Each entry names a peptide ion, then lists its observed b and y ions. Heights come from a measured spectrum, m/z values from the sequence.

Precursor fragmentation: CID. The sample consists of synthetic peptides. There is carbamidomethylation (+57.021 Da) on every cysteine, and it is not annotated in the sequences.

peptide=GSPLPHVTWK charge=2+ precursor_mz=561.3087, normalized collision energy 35
242.114	3	b3
333.192	2	y2
355.198	10	b4
384.214	7	y6^2
434.240	6	y3
452.250	1	b5
489.282	100	y8^2
532.798	4	y9^2
533.308	1	y4
589.309	1	b6
670.367	4	y5
688.378	4	b7
767.420	64	y6
789.425	2	b8
880.504	4	y7
975.505	1	b9
977.557	6	y8

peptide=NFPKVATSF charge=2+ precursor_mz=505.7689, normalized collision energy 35
166.086	6	y1
244.137	1	b4^2
253.118	3	y2
262.119	31	b2
329.190	1	b6^2
354.166	2	y3
359.171	1	b3
375.213	4	y7^2
379.713	1	b7^2
423.229	5	b8^2
425.203	1	y4
448.747	15	y8^2
487.266	7	b4
524.271	1	y5
586.335	2	b5
652.366	1	y6
657.372	3	b6
749.419	100	y7
758.420	3	b7
845.452	6	b8
896.488	1	y8

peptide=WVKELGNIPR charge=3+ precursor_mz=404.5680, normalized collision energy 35
136.589	2	y2^2
175.119	3	y1
193.132	2	y3^2
250.153	7	y4^2
272.150	89	b4^2
272.172	89	y2
278.664	13	y5^2
286.155	14	b2
328.692	3	b5^2
335.206	3	y6^2
357.203	9	b6^2
385.256	24	y3
399.727	2	y7^2
414.224	6	b7^2
414.250	6	b3
463.775	100	y8^2
470.766	10	b8^2
499.299	18	y4
513.309	42	y9^2
519.293	2	b9^2
543.293	2	b4
556.320	13	y5
656.377	4	b5
669.404	1	y6
713.398	4	b6
798.447	3	y7
827.441	9	b7
926.542	1	y8
940.525	1	b8

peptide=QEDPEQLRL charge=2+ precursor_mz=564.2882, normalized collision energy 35
258.108	13	b2
265.176	1	y4^2
288.203	73	y2
329.698	1	y5^2
373.135	11	b3
378.224	100	y6^2
401.287	78	y3
435.738	38	y7^2
470.188	5	b4
498.741	32	b8^2
500.259	2	y8^2
529.346	41	y4
599.231	5	b5
658.388	9	y5
727.289	4	b6
755.441	50	y6
840.373	8	b7
870.468	34	y7
996.474	1	b8
999.511	1	y8

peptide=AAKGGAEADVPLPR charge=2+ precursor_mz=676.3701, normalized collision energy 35
271.176	3	b3
272.172	6	y2
293.153	1	b7^2
328.198	7	b4
384.224	1	y7^2
385.219	7	b5
385.256	7	y3
386.185	3	b9^2
448.745	5	y8^2
456.257	11	b6
482.309	47	y4
484.246	2	b11^2
484.264	2	y9^2
541.285	1	y11^2
581.377	100	y5
585.299	16	b7
589.314	2	b13^2
605.333	85	y12^2
640.852	12	y13^2
656.336	11	b8
696.404	16	y6
767.441	23	y7
771.363	58	b9
870.432	25	b10
896.484	25	y8
967.484	14	b11
967.521	14	y9
1024.542	19	y10
1080.568	8	b12
1081.564	68	y11
1177.621	2	b13
1209.659	2	y12
1280.696	1	y13